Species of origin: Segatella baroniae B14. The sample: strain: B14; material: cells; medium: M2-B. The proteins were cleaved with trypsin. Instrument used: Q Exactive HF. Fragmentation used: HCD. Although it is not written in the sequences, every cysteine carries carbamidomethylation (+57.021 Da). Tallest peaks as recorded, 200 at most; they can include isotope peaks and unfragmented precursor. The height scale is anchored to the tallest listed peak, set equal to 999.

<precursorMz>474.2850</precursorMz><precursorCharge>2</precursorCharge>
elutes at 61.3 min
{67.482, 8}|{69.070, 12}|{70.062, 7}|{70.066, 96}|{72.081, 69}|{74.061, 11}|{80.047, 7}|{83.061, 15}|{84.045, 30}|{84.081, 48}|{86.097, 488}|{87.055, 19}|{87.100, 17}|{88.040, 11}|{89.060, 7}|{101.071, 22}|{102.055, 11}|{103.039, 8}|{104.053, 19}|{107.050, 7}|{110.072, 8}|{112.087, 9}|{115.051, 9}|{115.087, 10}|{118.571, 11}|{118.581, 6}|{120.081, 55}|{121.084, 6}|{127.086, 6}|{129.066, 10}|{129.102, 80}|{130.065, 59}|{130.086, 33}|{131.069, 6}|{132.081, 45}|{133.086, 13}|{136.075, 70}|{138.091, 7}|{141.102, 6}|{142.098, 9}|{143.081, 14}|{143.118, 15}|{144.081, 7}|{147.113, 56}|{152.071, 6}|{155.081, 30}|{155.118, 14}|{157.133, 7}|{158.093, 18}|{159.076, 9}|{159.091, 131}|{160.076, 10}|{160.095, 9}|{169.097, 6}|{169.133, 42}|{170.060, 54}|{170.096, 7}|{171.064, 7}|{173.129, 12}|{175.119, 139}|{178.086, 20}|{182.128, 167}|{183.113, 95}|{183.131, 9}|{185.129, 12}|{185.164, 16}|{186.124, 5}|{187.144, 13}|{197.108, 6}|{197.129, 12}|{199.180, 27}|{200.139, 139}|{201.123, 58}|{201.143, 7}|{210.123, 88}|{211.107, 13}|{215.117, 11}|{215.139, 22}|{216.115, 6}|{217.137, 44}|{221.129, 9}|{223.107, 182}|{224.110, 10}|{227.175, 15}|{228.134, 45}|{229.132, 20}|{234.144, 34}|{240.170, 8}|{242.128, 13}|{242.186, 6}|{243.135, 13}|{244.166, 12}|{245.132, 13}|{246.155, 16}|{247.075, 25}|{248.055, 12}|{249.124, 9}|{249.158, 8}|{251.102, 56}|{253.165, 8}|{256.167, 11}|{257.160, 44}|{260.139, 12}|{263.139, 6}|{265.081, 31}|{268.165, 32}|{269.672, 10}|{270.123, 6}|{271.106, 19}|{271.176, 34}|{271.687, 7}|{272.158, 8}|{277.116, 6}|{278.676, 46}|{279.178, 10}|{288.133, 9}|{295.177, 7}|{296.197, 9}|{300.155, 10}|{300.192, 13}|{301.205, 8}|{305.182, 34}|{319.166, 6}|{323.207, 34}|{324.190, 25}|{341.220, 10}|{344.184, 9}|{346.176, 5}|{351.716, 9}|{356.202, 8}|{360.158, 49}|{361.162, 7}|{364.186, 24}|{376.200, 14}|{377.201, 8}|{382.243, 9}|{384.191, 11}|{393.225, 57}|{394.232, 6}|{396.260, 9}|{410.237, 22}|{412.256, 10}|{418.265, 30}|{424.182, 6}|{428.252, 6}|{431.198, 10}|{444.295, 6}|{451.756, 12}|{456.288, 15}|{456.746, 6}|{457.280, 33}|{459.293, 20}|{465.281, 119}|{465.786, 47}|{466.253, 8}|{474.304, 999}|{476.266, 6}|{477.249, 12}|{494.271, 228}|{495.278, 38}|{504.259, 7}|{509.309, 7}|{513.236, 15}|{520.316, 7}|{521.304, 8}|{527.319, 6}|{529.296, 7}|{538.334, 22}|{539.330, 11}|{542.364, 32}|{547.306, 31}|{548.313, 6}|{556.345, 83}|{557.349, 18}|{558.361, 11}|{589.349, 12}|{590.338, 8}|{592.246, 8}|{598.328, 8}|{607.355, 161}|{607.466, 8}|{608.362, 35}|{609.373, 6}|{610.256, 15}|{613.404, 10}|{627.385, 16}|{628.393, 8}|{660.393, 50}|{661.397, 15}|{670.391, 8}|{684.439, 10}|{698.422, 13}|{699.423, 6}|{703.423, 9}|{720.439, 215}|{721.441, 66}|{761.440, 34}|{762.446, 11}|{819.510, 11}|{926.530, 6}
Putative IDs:
- QVLLTFAR	99%
Elemental formula: C44H74N12O11
Theoretical neutral mass: 946.5600 Da
Mass error: -4.8 ppm
Protein match: Phenylalanine--tRNA ligase alpha subunit (pheS, D8DZF9)
Species: Segatella baroniae
Fragment matches: 72.081: imm. V | 74.061: imm. T | 84.045: imm. Q-17 | 86.097: imm. L/I | 87.100: imm. L/I+i | 101.071: a1 | 112.087: imm. R-17 | 120.081: imm. F | 121.084: imm. F+i | 158.093: y1-17 | 175.119: y1 | 187.144: int(LT-28) | 197.129: int(LT-18) | 199.180: int(LL-28) | 200.139: a2 | 201.143: a2+i | 210.123: b2-18 | 211.107: b2-17 | 215.139: int(LT) | 221.129: int(TF-28) | 227.175: int(LL) | 228.134: b2 | 229.132: y2-17 | 246.155: y2 | 249.124: int(TF) | 295.177: y5-18^2 | 323.207: b3-18 | 324.190: b3-17 | 341.220: b3 | 351.716: y6-18^2 | 376.200: y3-17 | 377.201: y3-17+i | 393.225: y3 | 465.281: precursor-18^2 | 465.786: precursor-18^2+i | 476.266: y4-18 | 477.249: y4-17 | 494.271: y4 | 495.278: y4+i | 589.349: y5-18 | 607.355: y5 | 608.362: y5+i | 720.439: y6 | 721.441: y6+i | 819.510: y7